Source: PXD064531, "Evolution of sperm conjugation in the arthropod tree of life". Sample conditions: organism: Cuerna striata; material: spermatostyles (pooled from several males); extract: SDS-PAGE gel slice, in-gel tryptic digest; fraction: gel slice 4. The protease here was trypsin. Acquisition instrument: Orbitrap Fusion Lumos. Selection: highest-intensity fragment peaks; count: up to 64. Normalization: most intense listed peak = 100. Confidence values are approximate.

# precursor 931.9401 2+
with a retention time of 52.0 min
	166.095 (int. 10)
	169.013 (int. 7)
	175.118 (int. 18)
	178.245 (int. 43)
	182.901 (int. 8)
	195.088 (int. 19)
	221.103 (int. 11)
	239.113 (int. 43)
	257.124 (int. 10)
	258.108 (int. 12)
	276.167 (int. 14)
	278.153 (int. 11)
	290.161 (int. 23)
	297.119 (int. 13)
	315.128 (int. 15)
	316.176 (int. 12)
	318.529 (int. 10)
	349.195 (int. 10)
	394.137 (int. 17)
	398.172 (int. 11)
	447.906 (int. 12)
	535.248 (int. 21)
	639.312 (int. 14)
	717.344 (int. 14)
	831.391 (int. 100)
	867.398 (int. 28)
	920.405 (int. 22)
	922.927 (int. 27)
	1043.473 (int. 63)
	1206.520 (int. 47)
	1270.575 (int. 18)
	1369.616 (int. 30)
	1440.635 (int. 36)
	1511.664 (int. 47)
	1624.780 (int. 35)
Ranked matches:
1. HTIAAYYPDNPSQETR (very high, 99%)
Formula: C81H119N23O28
Calculated mass: 1861.8595 Da
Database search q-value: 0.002
Neutral mass: 1861.866 Da
Cleavage: one end was not made by the enzyme
Stretches of unproven order: H1-T2, P8-D9, P11-E14
Fragment assignments: 175.118 = y1+, 221.103 = b2-H2O+, 239.113 = b2+, 258.108 = int. QE, 276.167 = y2+, 398.172 = int. AYY, 639.312 = b6-H2O+, 717.344 = y6+, 831.391 = y7+, 922.927 = prec-H2O++, 1043.473 = y9+, 1206.520 = y10+, 1369.616 = y11+, 1440.635 = y12+, 1511.664 = y13+, 1624.780 = y14+